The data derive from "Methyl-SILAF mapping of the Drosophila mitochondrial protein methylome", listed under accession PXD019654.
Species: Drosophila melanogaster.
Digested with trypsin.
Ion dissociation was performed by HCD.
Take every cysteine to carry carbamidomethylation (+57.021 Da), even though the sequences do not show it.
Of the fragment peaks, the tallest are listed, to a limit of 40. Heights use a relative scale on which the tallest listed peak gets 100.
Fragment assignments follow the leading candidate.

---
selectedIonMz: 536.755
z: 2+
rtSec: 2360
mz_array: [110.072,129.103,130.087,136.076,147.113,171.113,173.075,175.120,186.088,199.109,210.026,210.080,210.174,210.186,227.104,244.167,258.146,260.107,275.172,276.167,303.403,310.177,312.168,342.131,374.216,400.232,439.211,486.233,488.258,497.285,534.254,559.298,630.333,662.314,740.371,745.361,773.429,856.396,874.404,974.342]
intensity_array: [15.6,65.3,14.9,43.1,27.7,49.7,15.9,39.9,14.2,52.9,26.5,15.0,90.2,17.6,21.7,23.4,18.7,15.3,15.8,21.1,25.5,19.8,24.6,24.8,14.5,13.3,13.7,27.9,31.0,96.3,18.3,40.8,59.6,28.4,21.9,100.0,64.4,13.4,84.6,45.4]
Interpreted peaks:
  175.120 y1
  374.216 y3
  488.258 y4
  559.298 y5
  630.333 y6
  745.361 y7
  874.404 y8
  486.233 y9²⁺
  199.109 b2
  856.396 y8-H2O
  171.113 a2
  342.131 int PED
What it could be:
#1 TPEDAANAQR - confident
Mods: none
Calculated mass: 1071.4945 Da
Bond coverage: 8 of 9
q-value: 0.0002
Precursor neutral mass: 1071.495 Da
Order not shown by the fragments: A8-Q9